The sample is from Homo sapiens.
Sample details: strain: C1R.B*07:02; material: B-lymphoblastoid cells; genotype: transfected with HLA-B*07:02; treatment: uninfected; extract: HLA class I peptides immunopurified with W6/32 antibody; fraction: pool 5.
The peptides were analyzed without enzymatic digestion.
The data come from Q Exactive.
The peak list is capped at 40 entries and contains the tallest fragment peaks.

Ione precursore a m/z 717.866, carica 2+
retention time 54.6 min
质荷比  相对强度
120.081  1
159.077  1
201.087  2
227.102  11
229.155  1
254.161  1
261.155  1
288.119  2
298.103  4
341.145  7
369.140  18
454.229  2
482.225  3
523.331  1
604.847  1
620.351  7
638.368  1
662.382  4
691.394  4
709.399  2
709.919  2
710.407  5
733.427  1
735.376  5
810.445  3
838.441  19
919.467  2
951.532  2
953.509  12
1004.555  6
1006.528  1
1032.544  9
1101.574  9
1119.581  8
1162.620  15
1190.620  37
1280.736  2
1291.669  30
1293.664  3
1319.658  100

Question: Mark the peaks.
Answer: 953.509 y9; 298.103 b3 +(pyro)-QEG; 369.140 b4 +A; 482.225 b5 +L; 735.376 b7 +PR; 919.467 b9 +PS; 1032.544 b10 +I; 1119.581 b11 +S; 1190.620 b12 +A; 1319.658 b13 +E; 227.102 y2-18; 838.441 y8-18; 1101.574 b11-18; 341.145 a4; 454.229 a5; 1004.555 a10; 1162.620 a12; 1291.669 a13; 159.077 SA internal; 201.087 AE internal; 254.161 PR internal; 288.119 SAE internal

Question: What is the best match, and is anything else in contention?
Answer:
1. (pyro)-QEGALPRPSISAEP, very strong, 99%

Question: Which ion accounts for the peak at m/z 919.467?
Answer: Peak at m/z 919.467, assigned b9: the first 9 residues (QEGALPRPS), charge 1+.

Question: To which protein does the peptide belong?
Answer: Leukocyte-associated immunoglobulin-like receptor 2 (LAIR2, Q6ISS4), residues 22 to 35.

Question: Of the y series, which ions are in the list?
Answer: y9.